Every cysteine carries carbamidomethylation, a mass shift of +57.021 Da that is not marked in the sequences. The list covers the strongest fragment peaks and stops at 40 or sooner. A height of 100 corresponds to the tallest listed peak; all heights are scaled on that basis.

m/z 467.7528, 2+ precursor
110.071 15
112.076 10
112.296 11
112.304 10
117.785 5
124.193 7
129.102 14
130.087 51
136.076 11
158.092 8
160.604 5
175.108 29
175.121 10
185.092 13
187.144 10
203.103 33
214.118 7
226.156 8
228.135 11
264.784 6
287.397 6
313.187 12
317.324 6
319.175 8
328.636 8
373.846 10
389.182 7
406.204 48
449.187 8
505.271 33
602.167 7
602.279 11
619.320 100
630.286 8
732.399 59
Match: TTINVSGSR
Estimated confidence: near certain
Elemental formula: C37H67N13O15; Theoretical neutral mass: 933.4880 Da; Precursor error: +3.3 ppm; Bonds covered: 6 of 8; Protein match: Fe-hydrogenase (TPE_2309, S6A1L8); Location: 173-181
What each peak is:
175.12,y1 +R
319.18,y3 +GS
406.20,y4 +S
505.27,y5 +V
619.32,y6 +N
732.40,y7 +I
203.10,b2 +TT
158.09,y1-NH3
389.18,y4-NH3
602.28,y6-NH3
185.09,b2-H2O
175.11,a2
214.12,NV internal
228.14,IN internal

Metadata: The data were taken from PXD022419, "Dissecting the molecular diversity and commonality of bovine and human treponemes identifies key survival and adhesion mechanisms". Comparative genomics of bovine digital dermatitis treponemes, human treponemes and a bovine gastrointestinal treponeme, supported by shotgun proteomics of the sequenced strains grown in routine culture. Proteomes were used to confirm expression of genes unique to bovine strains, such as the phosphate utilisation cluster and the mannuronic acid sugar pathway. Sample conditions: organism: Treponema pedis; material: cell pellet. Peptides were produced with trypsin as the protease. Instrument used: Q Exactive.